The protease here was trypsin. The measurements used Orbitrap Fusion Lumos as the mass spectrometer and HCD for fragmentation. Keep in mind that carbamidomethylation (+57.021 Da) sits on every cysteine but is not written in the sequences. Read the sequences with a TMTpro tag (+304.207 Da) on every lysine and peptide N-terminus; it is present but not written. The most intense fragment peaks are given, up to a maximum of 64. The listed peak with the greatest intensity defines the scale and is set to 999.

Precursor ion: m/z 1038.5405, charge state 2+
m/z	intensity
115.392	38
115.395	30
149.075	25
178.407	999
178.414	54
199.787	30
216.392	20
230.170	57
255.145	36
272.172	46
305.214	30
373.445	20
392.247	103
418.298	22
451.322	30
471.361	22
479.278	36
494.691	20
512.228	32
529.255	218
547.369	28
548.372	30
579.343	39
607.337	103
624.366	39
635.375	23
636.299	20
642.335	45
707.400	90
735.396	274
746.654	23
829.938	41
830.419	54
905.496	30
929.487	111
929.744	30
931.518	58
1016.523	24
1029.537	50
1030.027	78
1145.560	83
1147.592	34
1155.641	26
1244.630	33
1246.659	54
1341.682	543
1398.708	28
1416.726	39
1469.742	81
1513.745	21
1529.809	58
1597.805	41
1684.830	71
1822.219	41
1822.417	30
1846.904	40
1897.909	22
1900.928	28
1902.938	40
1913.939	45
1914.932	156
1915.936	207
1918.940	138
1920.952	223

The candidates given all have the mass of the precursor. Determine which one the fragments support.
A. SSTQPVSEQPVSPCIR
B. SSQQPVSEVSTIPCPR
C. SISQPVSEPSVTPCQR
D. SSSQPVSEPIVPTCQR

Best fit: B

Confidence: confident, 99%
Peak annotations: 255.145 = y2-NH3 | 272.172 = y2 | 305.214 = whole tag | 392.247 = b1 | 479.278 = b2 | 512.228 = y4-NH3 | 529.255 = y4 | 579.343 = a3 | 607.337 = b3 | 642.335 = y5 | 707.400 = a4 | 735.396 = b4 | 830.419 = y7 | 929.487 = y8 | 931.518 = b6 | 1029.537 = prec-H2O++ | 1030.027 = prec-NH3++ | 1145.560 = y10 | 1147.592 = b8 | 1244.630 = y11 | 1246.659 = b9 | 1341.682 = y12 | 1416.726 = b11-H2O | 1469.742 = y13 | 1529.809 = b12-H2O | 1597.805 = y14 | 1684.830 = y15